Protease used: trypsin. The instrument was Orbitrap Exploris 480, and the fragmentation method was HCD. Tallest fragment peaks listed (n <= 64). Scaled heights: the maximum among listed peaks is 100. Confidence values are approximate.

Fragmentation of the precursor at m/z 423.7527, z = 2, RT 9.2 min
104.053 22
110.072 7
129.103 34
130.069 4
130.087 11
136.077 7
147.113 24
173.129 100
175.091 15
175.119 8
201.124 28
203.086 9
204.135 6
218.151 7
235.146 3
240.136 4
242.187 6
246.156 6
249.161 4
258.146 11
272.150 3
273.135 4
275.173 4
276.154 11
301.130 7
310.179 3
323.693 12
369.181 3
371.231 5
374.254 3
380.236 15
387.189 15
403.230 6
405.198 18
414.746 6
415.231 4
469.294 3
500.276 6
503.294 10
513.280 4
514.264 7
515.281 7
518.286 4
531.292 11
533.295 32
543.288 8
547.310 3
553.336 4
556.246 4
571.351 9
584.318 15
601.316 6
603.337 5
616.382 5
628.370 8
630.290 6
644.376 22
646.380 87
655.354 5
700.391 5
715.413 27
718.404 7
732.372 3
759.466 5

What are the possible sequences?
SLLKEEK
ID confidence: 99%

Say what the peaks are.
y1 (147.11); y2 (276.15); y3 (405.20); y4 (533.30); y5 (646.38); y5++ (323.69); y6 (759.47); y6++ (380.24); b2 (201.12); b5 (571.35); b6 (700.39); y1-H2O (129.10); y1-NH3 (130.09); y2-H2O (258.15); y3-H2O (387.19); y4-H2O (515.28); y5-H2O (628.37); y6-H2O++ (371.23); b5-H2O (553.34); a2 (173.13); prec-H2O++ (414.75); int LK (242.19); int LKEE (500.28)
Apparently also in the isolation window: MAIQQGAK [z=2] - b2 (203.09); y2 (218.15); y3 (275.17); y4 (403.23); y5 (531.29); y6 (644.38); y7 (715.41)